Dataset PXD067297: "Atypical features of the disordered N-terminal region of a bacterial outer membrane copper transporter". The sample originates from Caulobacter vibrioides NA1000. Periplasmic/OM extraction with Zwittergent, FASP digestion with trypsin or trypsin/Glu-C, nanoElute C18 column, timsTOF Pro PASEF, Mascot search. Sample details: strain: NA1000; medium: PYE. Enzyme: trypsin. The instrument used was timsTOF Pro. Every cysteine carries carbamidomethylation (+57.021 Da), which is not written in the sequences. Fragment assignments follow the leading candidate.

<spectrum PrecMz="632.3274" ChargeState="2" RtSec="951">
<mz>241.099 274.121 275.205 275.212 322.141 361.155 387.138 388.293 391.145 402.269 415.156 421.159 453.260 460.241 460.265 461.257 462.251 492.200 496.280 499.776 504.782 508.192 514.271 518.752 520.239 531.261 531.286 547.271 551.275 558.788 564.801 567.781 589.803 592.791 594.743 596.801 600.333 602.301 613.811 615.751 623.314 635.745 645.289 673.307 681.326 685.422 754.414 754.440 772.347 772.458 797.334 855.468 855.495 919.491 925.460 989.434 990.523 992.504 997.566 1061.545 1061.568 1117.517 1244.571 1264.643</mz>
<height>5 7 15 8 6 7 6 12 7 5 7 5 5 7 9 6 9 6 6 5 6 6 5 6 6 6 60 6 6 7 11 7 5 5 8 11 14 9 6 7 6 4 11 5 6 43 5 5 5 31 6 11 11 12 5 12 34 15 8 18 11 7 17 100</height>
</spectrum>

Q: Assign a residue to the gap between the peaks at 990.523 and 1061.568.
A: The spacing comes out at 71.045. That corresponds to alanine (A), residue mass 71.037.

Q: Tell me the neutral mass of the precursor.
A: Taking the proton mass 1.00728 off the m/z and then multiplying by 2 gives 1262.640 Da.

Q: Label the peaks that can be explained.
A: 274.121 [b3], 275.205 [y2], 388.293 [y3], 460.241 [y8(2+)], 492.200 [b5], 531.286 [y10(2+)], 596.801 [y11(2+)], 623.314 [precursor-H2O(2+)], 685.422 [y6], 754.440 [y7-H2O], 772.458 [y7], 855.495 [y8-CH4SO], 919.491 [y8], 989.434 [b10], 990.523 [y9], 997.566 [y10-CH4SO], 1061.568 [y10], 1117.517 [b11]

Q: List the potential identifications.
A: AMAAM[+15.9949]SPAELKK (prob. 99%)

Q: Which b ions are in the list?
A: b3, b5, b10 and b11.

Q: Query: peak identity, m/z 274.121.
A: The ion at m/z 274.121 is b3, corresponding to the first 3 residues (AMA), charge 1+.